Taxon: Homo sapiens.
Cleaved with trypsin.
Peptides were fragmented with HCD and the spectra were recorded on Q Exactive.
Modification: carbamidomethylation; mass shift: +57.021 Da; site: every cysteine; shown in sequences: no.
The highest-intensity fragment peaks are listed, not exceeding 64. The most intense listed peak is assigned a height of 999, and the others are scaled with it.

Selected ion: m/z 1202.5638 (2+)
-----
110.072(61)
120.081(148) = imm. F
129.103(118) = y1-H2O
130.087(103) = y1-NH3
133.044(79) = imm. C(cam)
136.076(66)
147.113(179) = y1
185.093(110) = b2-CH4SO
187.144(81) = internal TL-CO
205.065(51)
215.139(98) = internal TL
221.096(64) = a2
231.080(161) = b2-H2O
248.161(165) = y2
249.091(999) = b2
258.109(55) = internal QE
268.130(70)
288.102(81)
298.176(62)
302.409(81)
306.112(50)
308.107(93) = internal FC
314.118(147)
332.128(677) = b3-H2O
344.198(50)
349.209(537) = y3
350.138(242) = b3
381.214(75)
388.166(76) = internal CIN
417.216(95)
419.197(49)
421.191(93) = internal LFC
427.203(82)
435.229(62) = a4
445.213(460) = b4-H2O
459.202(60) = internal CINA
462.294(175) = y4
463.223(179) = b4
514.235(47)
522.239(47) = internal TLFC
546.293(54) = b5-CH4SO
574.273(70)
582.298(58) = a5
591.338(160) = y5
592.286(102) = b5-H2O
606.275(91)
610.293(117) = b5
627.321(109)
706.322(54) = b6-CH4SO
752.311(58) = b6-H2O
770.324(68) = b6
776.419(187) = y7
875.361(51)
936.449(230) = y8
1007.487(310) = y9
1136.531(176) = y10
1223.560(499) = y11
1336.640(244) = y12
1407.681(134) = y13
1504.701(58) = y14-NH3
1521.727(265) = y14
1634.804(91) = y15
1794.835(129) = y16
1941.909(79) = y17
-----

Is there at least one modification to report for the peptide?
Yes. On the peptide: oxidation on M1.

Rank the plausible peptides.
M(ox)TTLFCINALSEACGQEITTK (prob. 0.99)

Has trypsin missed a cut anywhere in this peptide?
Zero.

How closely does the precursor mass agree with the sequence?
Since the calculated m/z is 1202.5633, the error works out to +0.4 ppm.

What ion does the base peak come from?
What appears at m/z 249.091 is b2, namely the first 2 residues (MT), charge 1+.